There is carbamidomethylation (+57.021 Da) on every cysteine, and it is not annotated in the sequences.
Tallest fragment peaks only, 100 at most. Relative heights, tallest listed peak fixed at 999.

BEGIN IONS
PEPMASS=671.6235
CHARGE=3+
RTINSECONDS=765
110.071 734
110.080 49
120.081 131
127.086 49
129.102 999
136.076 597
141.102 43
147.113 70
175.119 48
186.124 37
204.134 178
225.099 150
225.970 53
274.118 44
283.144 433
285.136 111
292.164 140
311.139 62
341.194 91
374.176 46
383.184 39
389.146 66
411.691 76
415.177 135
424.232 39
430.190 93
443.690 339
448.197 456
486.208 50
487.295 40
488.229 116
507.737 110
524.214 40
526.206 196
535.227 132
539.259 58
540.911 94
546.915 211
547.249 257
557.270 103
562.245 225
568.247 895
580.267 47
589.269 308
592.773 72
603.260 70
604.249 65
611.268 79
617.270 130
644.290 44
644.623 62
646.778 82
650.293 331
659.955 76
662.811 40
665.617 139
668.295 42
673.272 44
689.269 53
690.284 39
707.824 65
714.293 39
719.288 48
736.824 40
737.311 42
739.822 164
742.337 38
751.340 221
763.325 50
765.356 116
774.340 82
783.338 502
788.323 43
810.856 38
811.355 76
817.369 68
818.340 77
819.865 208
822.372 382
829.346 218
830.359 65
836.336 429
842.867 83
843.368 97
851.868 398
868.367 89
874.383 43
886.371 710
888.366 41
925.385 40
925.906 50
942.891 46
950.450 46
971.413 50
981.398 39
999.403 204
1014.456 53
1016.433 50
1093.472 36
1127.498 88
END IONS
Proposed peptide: YFHSWDYKGPEDM[Oxidation]HGK (prob. 99%)
Chemical formula: C92H121N23O27S; Monoisotopic mass: 2011.8523 Da; Error: -1.8 ppm; Share of listed intensity explained: 81%; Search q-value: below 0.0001; Observed mass: 2011.849 Da
Ion assignments: H immonium 110.07, F immonium 120.08, y1-H2O 129.10, Y immonium 136.08, y1 147.11, y2-H2O 186.12, y2 204.13, internal-HS 225.10, internal-SW 274.12, a2 283.14, internal-FH 285.14, internal-YK 292.16, b2 311.14, y3 341.19, internal-SWD 389.15, y8-CH4SO(2+) 411.69, y7(2+) 415.18, y4-CH4SO 424.23, b3-H2O 430.19, y8(2+) 443.69, b3 448.20, y4 488.23, y9(2+) 507.74, internal-HSWD 526.21, b4 535.23, y5-CH4SO 539.26, y10-CH4SO(2+) 557.27, y14(3+) 568.25, y10-H2O(2+) 580.27, y10(2+) 589.27, y5 603.26, y15(3+) 617.27, y11(2+) 646.78, parent-CH4SO(3+) 650.29, parent-H2O(3+) 665.62, y6-CH4SO 668.30, y12-CH4SO(2+) 707.82, y6-H2O 714.29, y12(2+) 739.82, y13-CH4SO(2+) 751.34, b12(2+) 763.33, y7-CH4SO 765.36, y13-H2O(2+) 774.34, y13(2+) 783.34, y14-CH4SO(2+) 819.87, y8-CH4SO 822.37, y7 829.35, b6 836.34, y14-H2O(2+) 842.87, y14-H2O(2+) iso1 843.37, y14(2+) 851.87, y8-H2O 868.37, y8 886.37, b7 999.40, b8 1127.50

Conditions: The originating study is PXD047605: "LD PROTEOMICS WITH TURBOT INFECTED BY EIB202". Sampled organism(s): Scophthalmus maximus. Sample conditions: material: liver lipid droplets; time: 48 hours post-injection; treatment: PBS injection (control). Digestion protease: trypsin. These are HCD spectra acquired on Q Exactive HF.